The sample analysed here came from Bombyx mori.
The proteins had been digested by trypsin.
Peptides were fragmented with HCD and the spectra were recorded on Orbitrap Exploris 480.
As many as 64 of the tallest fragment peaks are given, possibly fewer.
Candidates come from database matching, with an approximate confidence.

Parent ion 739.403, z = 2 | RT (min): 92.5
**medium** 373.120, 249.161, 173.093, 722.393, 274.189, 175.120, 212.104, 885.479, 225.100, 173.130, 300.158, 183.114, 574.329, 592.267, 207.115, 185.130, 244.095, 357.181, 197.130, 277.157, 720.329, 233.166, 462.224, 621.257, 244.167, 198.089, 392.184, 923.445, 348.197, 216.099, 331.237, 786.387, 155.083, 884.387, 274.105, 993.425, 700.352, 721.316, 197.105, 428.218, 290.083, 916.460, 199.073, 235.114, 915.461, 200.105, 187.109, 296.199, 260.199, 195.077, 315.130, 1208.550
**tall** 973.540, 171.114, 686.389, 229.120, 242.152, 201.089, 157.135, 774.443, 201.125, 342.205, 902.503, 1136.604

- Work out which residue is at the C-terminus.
  Lysine (K)

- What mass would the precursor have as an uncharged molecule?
  Neutral mass = 2 × (m/z − 1.00728) = 1476.791 Da.

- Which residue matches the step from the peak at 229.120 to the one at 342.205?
  The residue matching the gap of 113.085 is leucine or isoleucine (L/I), residue mass 113.084.

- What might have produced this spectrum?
  LDLYAQSLNEAIK
Chance of being right: 99%
Competing matches: none in contention

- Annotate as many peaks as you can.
  260.20 y2; 331.24 y3; 574.33 y5; 774.44 y7; 902.50 y8; 973.54 y9; 1136.60 y10; 229.12 b2; 342.21 b3; 885.48 y8-NH3; 201.13 a2; 315.13 internal-NEA; 348.20 internal-LYA; 357.18 internal-LNE; 392.18 internal-DLY; 428.22 internal-LNEA

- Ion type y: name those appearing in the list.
  y2, y3, y5, y7, y8, y9 and y10.

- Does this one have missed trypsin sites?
  No.